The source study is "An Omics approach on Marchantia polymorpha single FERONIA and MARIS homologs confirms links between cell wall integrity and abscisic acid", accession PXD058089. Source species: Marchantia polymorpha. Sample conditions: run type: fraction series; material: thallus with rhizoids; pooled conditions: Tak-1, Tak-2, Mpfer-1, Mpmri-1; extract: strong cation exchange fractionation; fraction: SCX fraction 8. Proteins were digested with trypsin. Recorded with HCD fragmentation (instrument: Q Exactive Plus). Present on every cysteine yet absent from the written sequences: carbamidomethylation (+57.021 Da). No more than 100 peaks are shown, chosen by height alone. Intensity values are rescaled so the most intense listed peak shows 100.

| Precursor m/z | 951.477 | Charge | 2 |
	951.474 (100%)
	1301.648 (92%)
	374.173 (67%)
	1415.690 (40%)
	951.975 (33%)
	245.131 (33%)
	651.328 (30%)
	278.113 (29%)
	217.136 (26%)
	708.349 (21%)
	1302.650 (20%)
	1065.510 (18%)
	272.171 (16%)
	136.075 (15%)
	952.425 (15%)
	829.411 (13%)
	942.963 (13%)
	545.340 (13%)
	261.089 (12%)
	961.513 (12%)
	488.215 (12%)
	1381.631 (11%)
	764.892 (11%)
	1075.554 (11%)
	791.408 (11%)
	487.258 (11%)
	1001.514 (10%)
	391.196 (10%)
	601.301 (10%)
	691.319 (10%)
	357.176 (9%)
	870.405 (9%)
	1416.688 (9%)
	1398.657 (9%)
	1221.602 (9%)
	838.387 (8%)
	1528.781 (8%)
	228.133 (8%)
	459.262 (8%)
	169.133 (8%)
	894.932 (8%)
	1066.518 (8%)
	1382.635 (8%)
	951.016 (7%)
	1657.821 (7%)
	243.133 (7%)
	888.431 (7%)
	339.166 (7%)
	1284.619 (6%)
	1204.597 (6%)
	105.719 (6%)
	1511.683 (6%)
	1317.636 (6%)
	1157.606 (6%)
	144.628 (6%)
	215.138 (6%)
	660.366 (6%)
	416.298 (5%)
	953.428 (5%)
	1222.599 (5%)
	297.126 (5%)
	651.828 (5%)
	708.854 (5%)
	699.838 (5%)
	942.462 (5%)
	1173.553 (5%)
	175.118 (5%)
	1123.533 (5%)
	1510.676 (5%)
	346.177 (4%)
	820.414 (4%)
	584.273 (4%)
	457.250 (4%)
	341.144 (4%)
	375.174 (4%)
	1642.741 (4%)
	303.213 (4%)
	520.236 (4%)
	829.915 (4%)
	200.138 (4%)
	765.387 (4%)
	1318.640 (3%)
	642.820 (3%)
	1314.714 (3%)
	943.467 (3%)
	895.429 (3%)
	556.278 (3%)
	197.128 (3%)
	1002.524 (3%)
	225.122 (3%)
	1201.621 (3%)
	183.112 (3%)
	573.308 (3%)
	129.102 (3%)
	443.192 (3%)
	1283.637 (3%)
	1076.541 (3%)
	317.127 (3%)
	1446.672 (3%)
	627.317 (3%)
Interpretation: IMEINPENGIMDELRK, probability 99%
Molecular formula: C80H136N22O27S2 | Share of listed intensity explained: 71% | Bond coverage: 13 of 15 | Observed mass: 1900.939 Da
Ions assigned: y1-H2O at 129.102, internal-IN-CO at 200.138, internal-EI-CO at 215.138, a2 at 217.136, internal-EI-H2O at 225.122, internal-IN at 228.133, internal-EI at 243.133, b2 at 245.131, internal-ME at 261.089, y2 at 303.213, internal-EIN-H2O at 339.166, internal-NPE at 341.144, a3 at 346.177, internal-EIN at 357.176, b3 at 374.173, b3 isotope at 375.174, y3 at 416.298, a4 at 459.262, b4 at 487.258, internal-MEIN at 488.215, y4 at 545.340, a5 at 573.308, b5-NH3 at 584.273, b5 at 601.301, y11-NH3++ at 642.820, y11++ at 651.328, y11++ isotope at 651.828, y5 at 660.366, y12-NH3++ at 699.838, y12++ at 708.349, y12++ isotope at 708.854, y13++ at 764.892, y13++ isotope at 765.387, y6 at 791.408, y14-H2O++ at 820.414, y14++ at 829.411, y14++ isotope at 829.915, y15++ at 894.932, y15++ isotope at 895.429, p-H2O++ at 942.462, p-NH3++ at 942.963, p-NH3++ isotope at 943.467, p++ at 951.474, p++ isotope at 951.975, y8 at 961.513, y9 at 1075.554, y10 at 1204.597, y11-H2O at 1283.637, y11-NH3 at 1284.619, y11 at 1301.648, y11 isotope at 1302.650, y12-NH3 at 1398.657, y12 at 1415.690, y12 isotope at 1416.688, y13 at 1528.781, y14 at 1657.821